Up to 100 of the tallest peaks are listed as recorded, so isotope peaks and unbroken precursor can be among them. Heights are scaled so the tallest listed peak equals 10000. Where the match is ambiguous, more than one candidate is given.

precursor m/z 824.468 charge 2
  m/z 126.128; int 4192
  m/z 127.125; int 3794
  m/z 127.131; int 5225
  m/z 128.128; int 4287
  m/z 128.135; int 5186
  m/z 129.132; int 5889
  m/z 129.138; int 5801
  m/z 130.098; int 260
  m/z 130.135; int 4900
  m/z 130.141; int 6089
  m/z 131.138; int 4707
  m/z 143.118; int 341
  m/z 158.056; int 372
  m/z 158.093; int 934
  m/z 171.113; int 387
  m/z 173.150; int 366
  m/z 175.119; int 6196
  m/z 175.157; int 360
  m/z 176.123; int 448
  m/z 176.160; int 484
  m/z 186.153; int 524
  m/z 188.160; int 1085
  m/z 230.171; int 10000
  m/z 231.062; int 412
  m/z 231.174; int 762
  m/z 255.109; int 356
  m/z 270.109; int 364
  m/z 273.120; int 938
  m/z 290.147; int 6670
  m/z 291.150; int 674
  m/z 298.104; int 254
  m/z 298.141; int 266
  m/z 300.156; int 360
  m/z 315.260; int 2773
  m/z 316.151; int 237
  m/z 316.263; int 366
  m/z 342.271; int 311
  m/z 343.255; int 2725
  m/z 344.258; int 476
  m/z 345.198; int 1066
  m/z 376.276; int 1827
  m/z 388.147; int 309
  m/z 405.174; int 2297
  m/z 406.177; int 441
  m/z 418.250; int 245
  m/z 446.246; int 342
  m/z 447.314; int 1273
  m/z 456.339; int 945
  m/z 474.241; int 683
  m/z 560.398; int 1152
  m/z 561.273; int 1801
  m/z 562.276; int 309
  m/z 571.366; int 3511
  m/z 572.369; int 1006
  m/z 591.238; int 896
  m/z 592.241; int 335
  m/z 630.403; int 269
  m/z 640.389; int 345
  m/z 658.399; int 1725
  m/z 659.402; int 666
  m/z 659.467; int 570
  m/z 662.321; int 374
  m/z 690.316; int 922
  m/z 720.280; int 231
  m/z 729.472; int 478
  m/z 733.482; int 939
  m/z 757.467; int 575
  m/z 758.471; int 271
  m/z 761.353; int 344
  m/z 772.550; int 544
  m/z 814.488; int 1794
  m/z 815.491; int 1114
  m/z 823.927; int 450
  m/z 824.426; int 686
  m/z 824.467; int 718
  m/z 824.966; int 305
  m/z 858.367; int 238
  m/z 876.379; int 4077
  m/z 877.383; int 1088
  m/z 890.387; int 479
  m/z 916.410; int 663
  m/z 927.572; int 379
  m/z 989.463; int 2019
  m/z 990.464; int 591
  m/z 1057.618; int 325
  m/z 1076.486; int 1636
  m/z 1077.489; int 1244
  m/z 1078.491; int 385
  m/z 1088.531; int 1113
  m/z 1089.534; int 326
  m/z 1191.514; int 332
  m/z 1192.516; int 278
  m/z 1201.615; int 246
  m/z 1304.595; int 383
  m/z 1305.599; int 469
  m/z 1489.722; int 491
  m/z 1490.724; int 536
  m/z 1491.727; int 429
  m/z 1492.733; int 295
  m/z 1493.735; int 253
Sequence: [+229.1629]-DTDEADLVLAK[+229.1629] - secure
PTMs: a TMT 6/10/11-plex tag on the N-terminus and a TMT 6/10/11-plex tag on K11
Calculated monoisotopic mass: 1646.9133 Da
Share of listed intensity explained: 59%
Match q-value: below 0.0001
Protein: Chromobox protein homolog 5 (Cbx5, Q61686)
Protein positions: 144-154
Neutral mass: 1646.921 Da
Order not fixed by the main ion series: none
Annotated peaks:
- 376.276: y1
- 447.314: y2
- 560.398: y3
- 659.467: y4
- 772.550: y5
- 345.198: b1
- 446.246: b2
- 561.273: b3
- 690.316: b4
- 761.353: b5
- 876.379: b6
- 989.463: b7
- 1088.531: b8
- 1201.615: b9
- 858.367: b6-H2O
- 418.250: a2
- 662.321: a4
- 824.467: p^2+
- 300.156: int. ADL
- 230.171: tag ion
- 126.128: tag reporter
- 127.125: tag reporter
- 127.131: tag reporter
- 128.128: tag reporter
- 128.135: tag reporter
- 129.132: tag reporter
- 129.138: tag reporter
- 130.135: tag reporter
- 130.141: tag reporter
- 131.138: tag reporter
- 231.174: tag ion iso1
- 562.276: b3 iso1
- 824.966: p^2+ iso1
- 877.383: b6 iso1
- 990.464: b7 iso1
- 1089.534: b8 iso1
Likely interfering peptide: [+229.1629]-ILDSVGIEADDDR, charge 2, m/z 823.93; its peaks: y1 175.119, y2 290.147, y3 405.174, b2 456.339, b3 571.366, y5 591.238, b4 658.399, y6 720.280, b5 757.467, b6 814.488, y8 890.387, b7 927.572, y10 1076.486, y11 1191.514, y12 1304.595

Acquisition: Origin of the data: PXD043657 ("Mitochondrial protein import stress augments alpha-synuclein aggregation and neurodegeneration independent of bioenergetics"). Sample organism: Mus musculus. Sample conditions: material: spinal cord, Triton X-100 insoluble fraction; extract: 0.5% Triton X-100 insoluble fraction. The digestion used trypsin. Which instrument? Orbitrap Fusion Lumos.